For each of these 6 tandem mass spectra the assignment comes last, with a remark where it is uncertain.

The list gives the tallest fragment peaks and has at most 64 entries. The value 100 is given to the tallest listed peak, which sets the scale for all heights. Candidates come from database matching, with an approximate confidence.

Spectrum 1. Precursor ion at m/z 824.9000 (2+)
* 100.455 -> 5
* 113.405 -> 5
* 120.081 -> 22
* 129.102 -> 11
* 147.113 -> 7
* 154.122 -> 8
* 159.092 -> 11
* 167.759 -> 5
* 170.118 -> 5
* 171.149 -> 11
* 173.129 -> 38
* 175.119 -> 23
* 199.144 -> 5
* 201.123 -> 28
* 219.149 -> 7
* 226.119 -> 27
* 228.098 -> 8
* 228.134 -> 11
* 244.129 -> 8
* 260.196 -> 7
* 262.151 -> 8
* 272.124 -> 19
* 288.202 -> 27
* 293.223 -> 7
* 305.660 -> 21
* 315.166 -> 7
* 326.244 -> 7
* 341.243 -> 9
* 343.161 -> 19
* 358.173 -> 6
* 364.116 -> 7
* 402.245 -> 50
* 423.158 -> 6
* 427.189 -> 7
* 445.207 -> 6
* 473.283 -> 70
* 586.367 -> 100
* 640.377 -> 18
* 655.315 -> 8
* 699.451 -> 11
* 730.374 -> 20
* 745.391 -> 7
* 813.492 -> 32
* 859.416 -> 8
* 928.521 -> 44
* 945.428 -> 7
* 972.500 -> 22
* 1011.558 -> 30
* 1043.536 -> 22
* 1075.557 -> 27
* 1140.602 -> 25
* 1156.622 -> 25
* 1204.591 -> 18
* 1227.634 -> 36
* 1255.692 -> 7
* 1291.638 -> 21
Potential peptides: {"[Carbamyl]-SLNSEM[Oxidation]DNILANLR": 0.85, "something unlisted": 0.15}
Calculated mass: 1647.7886 Da
Precursor mass error: -1.9 ppm
Fragment assignments: 175.119 is y1, 226.119 is b2-18, 228.134 is internal LN, 244.129 is b2, 288.202 is y2, 315.166 is internal LNS, 343.161 is internal DNI, 358.173 is b3, 364.116 is internal SEM[Oxidation], 402.245 is y3, 427.189 is b4-18, 445.207 is b4, 473.283 is y4, 586.367 is y5, 699.451 is y6, 813.492 is y7, 928.521 is y8, 1011.558 is y9-64, 1075.557 is y9, 1140.602 is y10-64, 1204.591 is y10, 1227.634 is y11-64, 1291.638 is y11

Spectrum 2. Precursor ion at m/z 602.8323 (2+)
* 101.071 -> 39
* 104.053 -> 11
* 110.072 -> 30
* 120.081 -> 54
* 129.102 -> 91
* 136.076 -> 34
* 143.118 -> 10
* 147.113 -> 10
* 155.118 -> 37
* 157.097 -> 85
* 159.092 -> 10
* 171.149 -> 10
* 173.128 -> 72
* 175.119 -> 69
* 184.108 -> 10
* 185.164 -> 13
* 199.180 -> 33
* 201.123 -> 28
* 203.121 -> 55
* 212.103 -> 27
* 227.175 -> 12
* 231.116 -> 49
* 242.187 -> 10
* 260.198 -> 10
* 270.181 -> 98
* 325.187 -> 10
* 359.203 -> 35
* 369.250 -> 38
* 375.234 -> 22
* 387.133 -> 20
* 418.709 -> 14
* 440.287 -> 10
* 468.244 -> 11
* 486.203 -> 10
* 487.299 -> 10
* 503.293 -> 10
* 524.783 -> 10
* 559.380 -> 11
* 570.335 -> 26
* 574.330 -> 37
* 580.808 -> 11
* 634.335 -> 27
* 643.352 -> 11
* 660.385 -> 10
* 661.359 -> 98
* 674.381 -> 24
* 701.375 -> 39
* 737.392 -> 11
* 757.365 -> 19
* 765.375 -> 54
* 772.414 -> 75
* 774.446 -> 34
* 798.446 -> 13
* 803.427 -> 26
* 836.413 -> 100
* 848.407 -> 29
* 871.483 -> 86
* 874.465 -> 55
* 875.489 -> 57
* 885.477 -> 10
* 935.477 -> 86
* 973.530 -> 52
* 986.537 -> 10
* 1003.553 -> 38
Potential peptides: {"[Carbamyl]-LIVAMM[Oxidation]KPSR": 0.85, "something unlisted": 0.15}
Calculated mass: 1203.6468 Da
Precursor mass error: +2.7 ppm
Fragment assignments: 104.053 is immonium M, 129.102 is a1, 157.097 is b1, 175.119 is y1, 242.187 is a2, 270.181 is b2, 359.203 is y3, 369.250 is b3, 418.709 is y7^2, 440.287 is b4, 468.244 is y8^2, 487.299 is y4, 524.783 is y9^2, 570.335 is y5-64, 634.335 is y5, 701.375 is y6-64, 765.375 is y6, 772.414 is y7-64, 836.413 is y7, 871.483 is y8-64, 935.477 is y8

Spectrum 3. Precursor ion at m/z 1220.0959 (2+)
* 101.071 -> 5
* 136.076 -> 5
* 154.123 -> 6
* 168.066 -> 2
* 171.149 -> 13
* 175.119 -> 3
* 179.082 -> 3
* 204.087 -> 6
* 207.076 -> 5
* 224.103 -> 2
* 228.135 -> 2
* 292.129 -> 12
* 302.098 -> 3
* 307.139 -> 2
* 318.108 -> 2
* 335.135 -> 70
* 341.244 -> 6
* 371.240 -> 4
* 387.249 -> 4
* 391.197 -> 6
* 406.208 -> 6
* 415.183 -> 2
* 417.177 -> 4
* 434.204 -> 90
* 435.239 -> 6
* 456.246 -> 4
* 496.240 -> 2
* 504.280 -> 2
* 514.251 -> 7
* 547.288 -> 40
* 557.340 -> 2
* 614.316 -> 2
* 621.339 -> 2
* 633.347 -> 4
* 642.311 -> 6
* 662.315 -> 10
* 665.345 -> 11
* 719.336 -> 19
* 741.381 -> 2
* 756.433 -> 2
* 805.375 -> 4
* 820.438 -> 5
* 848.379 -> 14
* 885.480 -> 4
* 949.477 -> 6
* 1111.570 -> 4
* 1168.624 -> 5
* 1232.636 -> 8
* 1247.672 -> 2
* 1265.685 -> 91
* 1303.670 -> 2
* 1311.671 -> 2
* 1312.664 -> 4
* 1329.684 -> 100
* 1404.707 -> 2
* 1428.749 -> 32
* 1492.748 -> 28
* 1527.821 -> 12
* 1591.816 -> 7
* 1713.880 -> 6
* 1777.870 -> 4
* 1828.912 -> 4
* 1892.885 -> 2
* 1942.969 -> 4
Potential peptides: {"[Carbamyl]-YQVLDGEVYPPSVEQASVLM[Oxidation]R": 0.90}
Calculated mass: 2438.1788 Da
Precursor mass error: -0.6 ppm
Fragment assignments: 101.071 is immonium Q, 136.076 is immonium Y, 175.119 is y1, 179.082 is a1, 207.076 is b1, 228.135 is internal QV, 302.098 is internal DGE, 307.139 is a2, 318.108 is b2-17, 335.135 is b2, 371.240 is y3-64, 406.208 is a3, 415.183 is internal LDGE, 417.177 is b3-17, 434.204 is b3, 435.239 is y3, 456.246 is internal QVLD, 547.288 is b4, 557.340 is y5-64, 621.339 is y5, 633.347 is y12-64^2, 662.315 is b5, 665.345 is y12^2, 719.336 is b6, 756.433 is y7-64, 820.438 is y7, 848.379 is b7, 885.480 is y8-64, 949.477 is y8, 1232.636 is y11, 1265.685 is y12-64, 1311.671 is y12-18, 1312.664 is y12-17, 1329.684 is y12, 1428.749 is y13-64, 1492.748 is y13, 1527.821 is y14-64, 1591.816 is y14, 1713.880 is y16-64, 1777.870 is y16, 1828.912 is y17-64

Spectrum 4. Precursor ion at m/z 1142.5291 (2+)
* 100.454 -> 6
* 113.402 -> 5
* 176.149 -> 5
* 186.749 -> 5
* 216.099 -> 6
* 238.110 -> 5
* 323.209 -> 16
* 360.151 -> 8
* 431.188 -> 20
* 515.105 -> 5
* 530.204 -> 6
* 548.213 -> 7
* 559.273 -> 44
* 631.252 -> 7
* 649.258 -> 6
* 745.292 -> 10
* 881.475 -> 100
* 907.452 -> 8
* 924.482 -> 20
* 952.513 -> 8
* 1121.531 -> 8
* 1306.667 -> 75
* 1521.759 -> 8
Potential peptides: {"[Carbamyl]-ATSGAC[Carbamidomethyl]TASQPQEAPPKPAEDK": 0.40, "something unlisted": 0.60}
Fragment assignments: 216.099 is b2, 323.209 is internal PPK, 360.151 is b4, 431.188 is b5, 559.273 is y5, 745.292 is b8-18, 881.475 is y8, 952.513 is y9, 1306.667 is y12, 1521.759 is y14

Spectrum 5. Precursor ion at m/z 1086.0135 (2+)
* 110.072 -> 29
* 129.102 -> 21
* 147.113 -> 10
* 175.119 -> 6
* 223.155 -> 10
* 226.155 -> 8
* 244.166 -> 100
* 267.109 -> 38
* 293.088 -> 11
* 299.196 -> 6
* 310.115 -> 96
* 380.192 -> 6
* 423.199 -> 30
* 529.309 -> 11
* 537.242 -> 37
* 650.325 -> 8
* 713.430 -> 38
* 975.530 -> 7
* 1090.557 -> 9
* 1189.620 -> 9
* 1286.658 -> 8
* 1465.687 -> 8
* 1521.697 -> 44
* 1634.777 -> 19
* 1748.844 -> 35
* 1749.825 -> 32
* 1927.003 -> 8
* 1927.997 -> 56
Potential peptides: {"[Carbamyl]-EHINLGC[Carbamidomethyl]DVDFDIAGPSIR": 0.90}
Calculated mass: 2170.0113 Da
Precursor mass error: +0.5 ppm
Fragment assignments: 110.072 is immonium H, 175.119 is y1, 310.115 is b2, 423.199 is b3, 529.309 is y5, 537.242 is b4, 650.325 is b5, 713.430 is y7, 975.530 is y9, 1090.557 is y10, 1189.620 is y11, 1521.697 is y14, 1634.777 is y15

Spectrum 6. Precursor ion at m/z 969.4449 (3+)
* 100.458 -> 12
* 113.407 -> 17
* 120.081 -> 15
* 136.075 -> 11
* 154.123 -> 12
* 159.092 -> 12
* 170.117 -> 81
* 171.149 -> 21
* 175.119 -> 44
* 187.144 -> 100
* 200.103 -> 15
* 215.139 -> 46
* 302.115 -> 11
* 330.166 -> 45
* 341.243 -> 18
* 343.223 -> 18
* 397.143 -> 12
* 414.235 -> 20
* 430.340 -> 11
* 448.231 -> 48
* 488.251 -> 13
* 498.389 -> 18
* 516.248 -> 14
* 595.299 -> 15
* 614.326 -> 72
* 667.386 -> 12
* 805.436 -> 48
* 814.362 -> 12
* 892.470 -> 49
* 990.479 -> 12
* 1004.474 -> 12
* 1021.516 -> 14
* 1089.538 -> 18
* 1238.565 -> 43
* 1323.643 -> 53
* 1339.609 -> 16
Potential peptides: {"TIAQIGDSM[Oxidation]ALTC[Carbamidomethyl]STTGC[Carbamidomethyl]ESPLFSWR isolated at M+1": 0.90}
Calculated mass: 2904.3092 Da
Fragment assignments: 120.081 is immonium F, 159.092 is immonium W, 175.119 is y1, 187.144 is a2, 200.103 is internal AQ, 215.139 is b2, 414.235 is b4, 448.231 is y3, 595.299 is y4, 805.436 is y6, 892.470 is y7, 1004.474 is b10, 1021.516 is y8, 1238.565 is y10, 1339.609 is y11

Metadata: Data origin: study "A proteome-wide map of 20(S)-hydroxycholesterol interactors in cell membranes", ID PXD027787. The sample analysed here came from Mus musculus. The digest was prepared with trypsin. Ions fragmented via HCD.